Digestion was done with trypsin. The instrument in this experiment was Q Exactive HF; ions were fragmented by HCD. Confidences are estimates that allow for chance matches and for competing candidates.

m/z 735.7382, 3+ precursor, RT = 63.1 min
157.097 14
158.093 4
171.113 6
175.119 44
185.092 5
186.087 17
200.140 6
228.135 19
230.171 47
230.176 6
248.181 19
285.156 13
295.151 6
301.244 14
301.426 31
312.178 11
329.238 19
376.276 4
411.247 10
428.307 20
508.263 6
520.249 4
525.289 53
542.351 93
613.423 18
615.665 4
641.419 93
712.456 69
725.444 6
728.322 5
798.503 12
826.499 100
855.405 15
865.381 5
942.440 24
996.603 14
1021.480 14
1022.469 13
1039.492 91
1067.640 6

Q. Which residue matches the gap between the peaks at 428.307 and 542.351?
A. The gap amounts to 114.044; the matching residue is asparagine (N) at residue mass 114.043.

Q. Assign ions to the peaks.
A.
b6 826.50
b3 542.35
b4 641.42
y9 1039.49
b5 712.46
y4 525.29
tag ion 230.17
y1 175.12
y8 942.44
b2 428.31
b1 329.24
NL internal 228.14
a4 613.42
AN internal 186.09
y7 855.41
b8 996.60
a1 301.24
y9-18 1021.48
PS-28 internal 157.10
NVA internal 285.16
y9-17 1022.47
a6 798.50
y2 312.18
y3 411.25
y2-17 295.15
y4-17 508.26
NL-28 internal 200.14
VA internal 171.11
b9 1067.64
PS internal 185.09
y1-17 158.09
y9^2 520.25

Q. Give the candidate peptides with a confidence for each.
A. (+229.16)-VVNVANLGAVPSSQDNVHR (prob. 0.99)

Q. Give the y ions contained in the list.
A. y1, y2, y3, y4, y7, y8 and y9.

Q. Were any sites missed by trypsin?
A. No missed sites.

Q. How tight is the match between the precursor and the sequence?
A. The computed m/z is 735.7361; the error is therefore +2.9 ppm.

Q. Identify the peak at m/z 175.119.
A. The ion y1 gives the peak at m/z 175.119; it corresponds to the last residue (R), charge 1+.